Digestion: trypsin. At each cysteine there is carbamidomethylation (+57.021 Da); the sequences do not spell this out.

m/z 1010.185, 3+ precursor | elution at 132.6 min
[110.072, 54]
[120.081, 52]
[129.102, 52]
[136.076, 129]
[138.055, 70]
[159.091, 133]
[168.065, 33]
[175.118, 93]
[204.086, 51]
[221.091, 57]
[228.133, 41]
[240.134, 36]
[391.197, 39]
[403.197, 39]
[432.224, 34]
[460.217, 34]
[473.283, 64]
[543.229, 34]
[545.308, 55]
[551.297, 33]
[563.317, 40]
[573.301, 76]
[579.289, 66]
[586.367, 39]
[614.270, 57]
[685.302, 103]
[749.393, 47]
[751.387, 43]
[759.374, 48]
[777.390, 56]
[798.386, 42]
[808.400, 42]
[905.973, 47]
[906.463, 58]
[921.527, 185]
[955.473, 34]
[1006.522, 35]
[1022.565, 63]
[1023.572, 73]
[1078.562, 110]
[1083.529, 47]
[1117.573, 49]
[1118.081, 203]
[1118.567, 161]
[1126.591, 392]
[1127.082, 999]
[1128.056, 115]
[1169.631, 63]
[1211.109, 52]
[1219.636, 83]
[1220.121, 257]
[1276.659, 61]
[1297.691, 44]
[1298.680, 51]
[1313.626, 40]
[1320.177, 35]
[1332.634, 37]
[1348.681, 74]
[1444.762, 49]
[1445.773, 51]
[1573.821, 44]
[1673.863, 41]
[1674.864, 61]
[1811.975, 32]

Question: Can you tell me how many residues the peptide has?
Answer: A total of 27 residues.

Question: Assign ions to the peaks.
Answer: 175.118 y1 +R; 473.283 y4 +GLQ; 586.367 y5 +L; 921.527 y8 +PTH; 1022.565 y9 +T; 1169.631 y10 +F; 1297.691 y11 +Q; 1444.762 y12 +F; 1673.863 y14 +TQ; 905.973 y15++ +H; 1126.591 y20++; 1219.636 y21++ +W; 221.091 b2 +YG; 391.197 b4 +LG; 777.390 b7 +SLW; 1117.573 y20-H2O++; 1118.081 y20-NH3++; 1211.109 y21-NH3++; 460.217 b5-H2O; 573.301 b6-H2O; 759.374 b7-H2O; 749.393 a7; 228.133 internal GLG; 579.289 internal PGSSLH; 110.072 Imm-H; 120.081 Imm-F; 136.076 Imm-Y; 159.091 Imm-W; 1023.572 y9 isotope; 1445.773 y12 isotope; 1674.864 y14 isotope

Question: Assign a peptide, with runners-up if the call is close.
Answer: YGLGSLWPGSSLHTQFQFTPTHLGLQR
Match confidence: very strong, 99%